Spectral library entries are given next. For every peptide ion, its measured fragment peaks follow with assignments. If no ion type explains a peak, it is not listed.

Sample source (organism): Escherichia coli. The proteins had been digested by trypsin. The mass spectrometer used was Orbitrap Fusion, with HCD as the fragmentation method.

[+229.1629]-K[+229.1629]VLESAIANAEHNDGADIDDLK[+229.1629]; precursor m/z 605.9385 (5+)
BEGIN PEAKS
110.071 ... 89 <immonium H>
201.123 ... 145 <int(DI-CO)>
229.118 ... 53 <int(DI)>
343.758 ... 39 <b2^2+>
376.282 ... 999 <y1>
400.300 ... 61 <b3^2+>
464.821 ... 118 <b4^2+>
489.366 ... 315 <y2>
508.337 ... 129 <b5^2+>
543.856 ... 395 <b6^2+>
574.674 ... 135 <b12^3+>
600.398 ... 250 <b7^2+>
612.688 ... 140 <b13^3+>
635.916 ... 182 <b8^2+>
651.031 ... 211 <b14^3+>
670.038 ... 207 <b15^3+>
692.938 ... 180 <b9^2+>
693.717 ... 118 <b16^3+>
701.409 ... 46 <y4-H2O>
719.419 ... 187 <y4>
728.457 ... 166 <b10^2+>
732.059 ... 773 <b17^3+>
792.978 ... 233 <b11^2+>
808.096 ... 41 <b19^3+>
846.438 ... 73 <b20^3+>
1097.583 ... 41 <b17^2+>
END PEAKS
Est. probability: 0.99

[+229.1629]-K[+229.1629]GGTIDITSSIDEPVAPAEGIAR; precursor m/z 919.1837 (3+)
BEGIN PEAKS
401.769 ... 64 <b4^2+>
416.261 ... 94 <y4>
468.245 ... 46 <int(PAEGI)>
515.824 ... 999 <b6^2+>
572.366 ... 171 <b7^2+>
613.885 ... 82 <b8-H2O^2+>
622.890 ... 217 <b8^2+>
657.400 ... 113 <b9-H2O^2+>
666.406 ... 74 <b9^2+>
700.917 ... 197 <b10-H2O^2+>
709.922 ... 89 <b10^2+>
713.393 ... 194 <y7>
784.430 ... 152 <y8>
823.978 ... 217 <b12^2+>
883.498 ... 99 <y9>
888.499 ... 71 <b13^2+>
980.551 ... 438 <y10>
1030.640 ... 145 <b6>
1109.592 ... 140 <y11>
1143.727 ... 63 <b7>
1224.621 ... 211 <y12>
1337.705 ... 60 <y13>
1511.761 ... 71 <y15>
1612.828 ... 41 <y16>
END PEAKS
Est. probability: 0.99